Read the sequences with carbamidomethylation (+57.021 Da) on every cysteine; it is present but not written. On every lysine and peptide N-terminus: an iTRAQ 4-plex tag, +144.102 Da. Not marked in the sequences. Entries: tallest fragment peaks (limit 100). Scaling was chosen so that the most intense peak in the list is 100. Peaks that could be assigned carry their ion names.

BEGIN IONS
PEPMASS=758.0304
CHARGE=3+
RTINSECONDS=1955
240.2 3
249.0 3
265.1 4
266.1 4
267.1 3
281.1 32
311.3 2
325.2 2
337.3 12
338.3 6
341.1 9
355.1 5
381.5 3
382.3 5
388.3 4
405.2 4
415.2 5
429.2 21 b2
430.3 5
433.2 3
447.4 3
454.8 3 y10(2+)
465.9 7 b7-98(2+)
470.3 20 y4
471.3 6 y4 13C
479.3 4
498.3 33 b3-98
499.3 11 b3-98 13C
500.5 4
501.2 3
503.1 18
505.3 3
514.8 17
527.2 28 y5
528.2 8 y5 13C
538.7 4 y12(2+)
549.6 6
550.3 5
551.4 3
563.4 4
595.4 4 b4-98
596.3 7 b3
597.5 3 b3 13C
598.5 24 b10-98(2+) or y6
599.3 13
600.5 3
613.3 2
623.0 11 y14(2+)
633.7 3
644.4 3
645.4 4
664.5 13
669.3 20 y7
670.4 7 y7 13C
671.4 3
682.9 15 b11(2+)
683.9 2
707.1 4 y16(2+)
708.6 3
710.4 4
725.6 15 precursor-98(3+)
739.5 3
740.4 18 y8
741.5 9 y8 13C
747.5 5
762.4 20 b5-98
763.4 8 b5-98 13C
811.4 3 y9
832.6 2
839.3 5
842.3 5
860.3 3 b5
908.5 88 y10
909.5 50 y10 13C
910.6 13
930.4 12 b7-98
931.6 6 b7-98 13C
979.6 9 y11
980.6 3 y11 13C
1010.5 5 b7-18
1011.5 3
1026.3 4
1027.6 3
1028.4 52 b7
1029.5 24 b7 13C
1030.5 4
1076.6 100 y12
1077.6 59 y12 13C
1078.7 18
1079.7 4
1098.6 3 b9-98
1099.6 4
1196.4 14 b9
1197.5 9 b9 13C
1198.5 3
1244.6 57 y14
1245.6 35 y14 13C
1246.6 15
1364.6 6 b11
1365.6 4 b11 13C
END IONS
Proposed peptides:
1) QRS[Phospho]PS[Phospho]PAPAPAPAAAAGPPTR, very strong
Elemental formula: C89[13C]3H152N29[15N]O33P2; Calculated monoisotopic mass: 2271.0684 Da; Precursor mass error: +0.4 ppm; Backbone bonds with an ion: 12 of 20; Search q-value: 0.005; Source protein: Splicing factor, arginine/serine-rich 19 (SCAF1, Q9H7N4); Location: 496-516; Taxon: Homo sapiens; Observed mass: 2271.069 Da; Residues the ladder does not order: Q1-R2, P4-S5, P6-A7, P8-A9, P18-R21

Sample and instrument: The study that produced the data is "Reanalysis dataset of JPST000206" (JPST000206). Taxon: Homo sapiens. IMAC phosphopeptide enrichment, iTRAQ labelling (metastatic 116/117, parent 114/115), SCX fractionation, reversed-phase LC-MS/MS on LTQ Orbitrap Velos with HCD or CID fragmentation. Proteins were proteolysed with trypsin. Mass spectrometer: LTQ Orbitrap Velos. MS2 resolution: low (0.5 m/z tolerance).